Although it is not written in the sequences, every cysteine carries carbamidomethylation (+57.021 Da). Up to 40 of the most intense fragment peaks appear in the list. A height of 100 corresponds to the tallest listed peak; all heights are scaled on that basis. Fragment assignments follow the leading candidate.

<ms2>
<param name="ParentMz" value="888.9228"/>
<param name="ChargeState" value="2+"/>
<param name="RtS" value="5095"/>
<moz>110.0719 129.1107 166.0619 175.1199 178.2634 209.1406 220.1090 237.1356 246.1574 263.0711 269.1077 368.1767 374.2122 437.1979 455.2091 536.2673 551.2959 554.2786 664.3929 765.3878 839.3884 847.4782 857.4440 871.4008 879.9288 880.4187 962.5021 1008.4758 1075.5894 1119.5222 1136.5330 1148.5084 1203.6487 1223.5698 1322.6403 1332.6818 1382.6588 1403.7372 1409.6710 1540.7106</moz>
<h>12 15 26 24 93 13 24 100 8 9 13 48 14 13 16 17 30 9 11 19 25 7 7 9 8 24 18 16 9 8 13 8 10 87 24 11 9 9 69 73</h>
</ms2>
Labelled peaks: 175.1199 (y1 +R); 246.1574 (y2 +A); 551.2959 (y5 +ASF); 765.3878 (y7 +VD); 880.4187 (y8 +D); 1008.4758 (y9 +Q); 1136.5330 (y10 +Q); 1223.5698 (y11 +S); 1322.6403 (y12 +V); 1409.6710 (y13 +S); 1540.7106 (y14 +M); 839.3884 (y15^2 +H); 237.1356 (b2 +VH); 368.1767 (b3 +M); 455.2091 (b4 +S); 554.2786 (b5 +V); 437.1979 (b4-H2O); 536.2673 (b5-H2O); 209.1406 (a2); 269.1077 (internal-HM); 110.0719 (immonium H)
Plausible peptides:
#1 VHMSVSQQDVDASFAR - 99%
PTMs: none
Chemical formula: C74H117N23O26S
Theoretical neutral mass: 1775.8261 Da
Share of listed intensity explained: 68%
Backbone bonds with an ion: 12 of 15
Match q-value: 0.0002
Protein: Probable peptidyl-prolyl cis-trans isomerase protein (RHE_CH01451, Q2KA82)
Protein positions: 83-98
Taxon: Rhizobium etli

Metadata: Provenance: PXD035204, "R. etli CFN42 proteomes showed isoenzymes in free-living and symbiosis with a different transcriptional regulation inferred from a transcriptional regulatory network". organism=Rhizobium etli CFN 42. Recorded for this sample: strain: CFN42; material: bacteroids from root nodules; setting: symbiosis with Phaseolus vulgaris; time: 18 days post-inoculation. The proteins were cleaved with trypsin. Which instrument and fragmentation? LTQ and HCD.